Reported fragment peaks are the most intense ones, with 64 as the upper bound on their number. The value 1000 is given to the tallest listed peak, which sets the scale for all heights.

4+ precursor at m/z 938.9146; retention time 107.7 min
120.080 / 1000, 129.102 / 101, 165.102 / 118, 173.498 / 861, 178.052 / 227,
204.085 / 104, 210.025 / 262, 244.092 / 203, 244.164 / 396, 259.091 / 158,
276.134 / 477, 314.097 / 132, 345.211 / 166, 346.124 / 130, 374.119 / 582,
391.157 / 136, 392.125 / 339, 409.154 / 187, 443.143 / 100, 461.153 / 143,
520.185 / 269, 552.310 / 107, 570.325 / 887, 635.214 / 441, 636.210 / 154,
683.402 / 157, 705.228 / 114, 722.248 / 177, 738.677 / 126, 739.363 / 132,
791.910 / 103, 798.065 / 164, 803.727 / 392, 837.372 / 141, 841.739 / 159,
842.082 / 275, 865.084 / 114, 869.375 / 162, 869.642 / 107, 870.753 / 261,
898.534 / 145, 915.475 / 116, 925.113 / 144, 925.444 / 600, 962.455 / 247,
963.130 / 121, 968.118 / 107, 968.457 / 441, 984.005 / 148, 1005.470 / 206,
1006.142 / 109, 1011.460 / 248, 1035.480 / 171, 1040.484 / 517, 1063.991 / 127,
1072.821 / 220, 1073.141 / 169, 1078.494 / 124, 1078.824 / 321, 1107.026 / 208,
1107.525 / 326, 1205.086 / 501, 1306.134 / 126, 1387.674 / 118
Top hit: C[Pyro-carbamidomethyl]TFQDSEEYSNPVSC[Carbamidomethyl]HLDQQSTEESKIPQTPK (confidence 0.40)
Observed mass: 3751.629 Da
Matched peaks:
120.080 / 1000 <imm. F>, 129.102 / 101 <y1-H2O>, 165.102 / 118 <n/a>, 173.498 / 861 <n/a>, 178.052 / 227 <n/a>,
204.085 / 104 <n/a>, 210.025 / 262 <n/a>, 244.092 / 203 <internal-QD>, 244.164 / 396 <y2>, 259.091 / 158 <internal-EE>,
276.134 / 477 <internal-FQ>, 314.097 / 132 <n/a>, 345.211 / 166 <y3>, 346.124 / 130 <internal-SEE>, 374.119 / 582 <b3-H2O>,
391.157 / 136 <n/a>, 392.125 / 339 <b3>, 409.154 / 187 <n/a>, 443.143 / 100 <n/a>, 461.153 / 143 <internal-DSEE>,
520.185 / 269 <b4>, 552.310 / 107 <y5-H2O>, 570.325 / 887 <y5>, 635.214 / 441 <b5>, 636.210 / 154 <n/a>,
683.402 / 157 <y6>, 705.228 / 114 <b6-NH3>, 722.248 / 177 <b6>, 738.677 / 126 <n/a>, 739.363 / 132 <n/a>,
791.910 / 103 <y14-H2O 2+>, 798.065 / 164 <n/a>, 803.727 / 392 <y21 3+>, 837.372 / 141 <n/a>, 841.739 / 159 <y22 3+>,
842.082 / 275 <y22 3+ isotope>, 865.084 / 114 <n/a>, 869.375 / 162 <n/a>, 869.642 / 107 <n/a>, 870.753 / 261 <y23 3+>,
898.534 / 145 <y8>, 915.475 / 116 <n/a>, 925.113 / 144 <y24 3+>, 925.444 / 600 <n/a>, 962.455 / 247 <n/a>,
963.130 / 121 <n/a>, 968.118 / 107 <y25 3+>, 968.457 / 441 <n/a>, 984.005 / 148 <n/a>, 1005.470 / 206 <n/a>,
1006.142 / 109 <n/a>, 1011.460 / 248 <n/a>, 1035.480 / 171 <n/a>, 1040.484 / 517 <n/a>, 1063.991 / 127 <n/a>,
1072.821 / 220 <n/a>, 1073.141 / 169 <n/a>, 1078.494 / 124 <y28 3+>, 1078.824 / 321 <y28 3+ isotope>, 1107.026 / 208 <y19 2+>,
1107.525 / 326 <y19 2+ isotope>, 1205.086 / 501 <y21 2+>, 1306.134 / 126 <n/a>, 1387.674 / 118 <n/a>

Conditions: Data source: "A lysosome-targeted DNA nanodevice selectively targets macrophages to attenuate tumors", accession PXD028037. Sample from Mus musculus. Digestion was done with trypsin. The instrument in this experiment was Orbitrap Fusion Lumos; ions were fragmented by HCD.